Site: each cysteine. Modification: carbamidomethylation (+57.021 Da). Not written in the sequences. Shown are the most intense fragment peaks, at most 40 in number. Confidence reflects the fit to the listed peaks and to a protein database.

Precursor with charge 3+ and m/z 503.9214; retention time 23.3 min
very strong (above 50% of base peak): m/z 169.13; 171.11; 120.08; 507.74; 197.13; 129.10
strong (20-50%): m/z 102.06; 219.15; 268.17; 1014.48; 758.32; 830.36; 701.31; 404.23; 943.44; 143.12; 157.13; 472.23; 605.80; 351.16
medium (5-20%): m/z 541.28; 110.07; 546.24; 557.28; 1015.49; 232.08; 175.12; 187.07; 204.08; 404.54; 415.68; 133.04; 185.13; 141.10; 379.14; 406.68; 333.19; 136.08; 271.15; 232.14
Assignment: LGEPVALECHATGR - high, 99%
PTMs: only the fixed ones
Chemical formula: C63H104N20O21S
Monoisotopic mass: 1508.7406 Da
Mass error: +1.2 ppm
Explained intensity: 72%
Residues the ladder does not order: L1-G2
Assigned peaks: 102.06 imm(E), 110.07 imm(H), 133.04 imm(C(cam)), 143.12 a2, 157.13 AL-CO internal, 169.13 PV-CO internal, 171.11 b2, 175.12 y1, 185.13 AL internal, 187.07 GE internal, 197.13 PV internal, 232.14 y2, 268.17 PVA internal, 271.15 y5++, 333.19 y3, 351.16 y6++, 404.23 y4, 406.68 y7-H2O++, 415.68 y7++, 472.23 y8++, 507.74 y9++, 541.28 y5, 557.28 y10++, 605.80 y11++, 701.31 y6, 830.36 y7, 943.44 y8, 1014.48 y9

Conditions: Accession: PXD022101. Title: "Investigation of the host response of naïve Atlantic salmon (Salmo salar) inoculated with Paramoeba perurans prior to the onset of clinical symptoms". The sample was taken from Salmo salar. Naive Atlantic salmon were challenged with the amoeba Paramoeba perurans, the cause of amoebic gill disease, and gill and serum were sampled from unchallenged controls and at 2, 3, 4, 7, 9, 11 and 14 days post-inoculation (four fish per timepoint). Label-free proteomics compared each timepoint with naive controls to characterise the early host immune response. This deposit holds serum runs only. Proteolysis was carried out with trypsin. Setup: Q Exactive, HCD.